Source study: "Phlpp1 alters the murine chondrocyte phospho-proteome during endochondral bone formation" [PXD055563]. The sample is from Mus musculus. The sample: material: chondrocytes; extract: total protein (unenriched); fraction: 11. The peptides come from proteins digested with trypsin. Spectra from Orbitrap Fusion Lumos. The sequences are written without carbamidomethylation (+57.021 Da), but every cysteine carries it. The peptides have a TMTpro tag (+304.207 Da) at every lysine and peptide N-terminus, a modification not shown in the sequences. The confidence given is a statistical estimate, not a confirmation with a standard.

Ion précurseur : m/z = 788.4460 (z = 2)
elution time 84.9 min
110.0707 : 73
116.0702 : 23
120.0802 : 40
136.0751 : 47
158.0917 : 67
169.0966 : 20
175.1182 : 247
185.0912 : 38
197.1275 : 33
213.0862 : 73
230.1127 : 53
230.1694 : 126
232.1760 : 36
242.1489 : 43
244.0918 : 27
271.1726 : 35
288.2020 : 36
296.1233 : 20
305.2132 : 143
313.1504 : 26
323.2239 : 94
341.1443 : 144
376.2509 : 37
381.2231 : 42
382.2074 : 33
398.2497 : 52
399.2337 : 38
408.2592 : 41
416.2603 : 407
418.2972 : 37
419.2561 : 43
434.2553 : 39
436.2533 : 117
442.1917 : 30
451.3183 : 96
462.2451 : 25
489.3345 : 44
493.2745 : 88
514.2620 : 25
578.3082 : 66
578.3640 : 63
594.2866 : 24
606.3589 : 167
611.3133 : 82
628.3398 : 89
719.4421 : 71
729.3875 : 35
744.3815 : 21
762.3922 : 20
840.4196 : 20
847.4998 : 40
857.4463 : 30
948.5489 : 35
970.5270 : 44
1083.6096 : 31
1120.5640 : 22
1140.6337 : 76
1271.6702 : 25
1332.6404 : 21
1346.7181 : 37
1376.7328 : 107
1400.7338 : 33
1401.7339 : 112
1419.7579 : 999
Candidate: MGLIQTPDQLR (confidence 0.99)
Mods: only the fixed ones
Molecular formula: C62[13C]7H119N17[15N]2O20S
Theoretical neutral mass: 1574.8775 Da
Mass error: -0.0 ppm
Matched intensity: 46%
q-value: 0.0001
Protein: Tyrosine-protein phosphatase non-receptor type 2 (Ptpn2, Q06180)
Location: 256-266
Residues whose order the peaks leave open: P7-D8
Peak annotations: 416.2603 = y3; 175.1182 = y1; 606.3589 = b3; 341.1443 = int PDQ; 305.2132 = cleaved tag; 436.2533 = b1; 628.3398 = y5; 493.2745 = b2; 611.3133 = y5-NH3; 1140.6337 = y10; 719.4421 = b4; 158.0917 = y1-NH3; 578.3640 = a3; 398.2497 = y3-H2O; 970.5270 = y8; 408.2592 = a1; 847.4998 = b5; 399.2337 = y3-NH3; 288.2020 = y2; 948.5489 = b6; 729.3875 = y6; 271.1726 = y2-NH3; 1083.6096 = y9; 442.1917 = int QTPD; 857.4463 = y7; 514.2620 = y4-NH3; 840.4196 = y7-NH3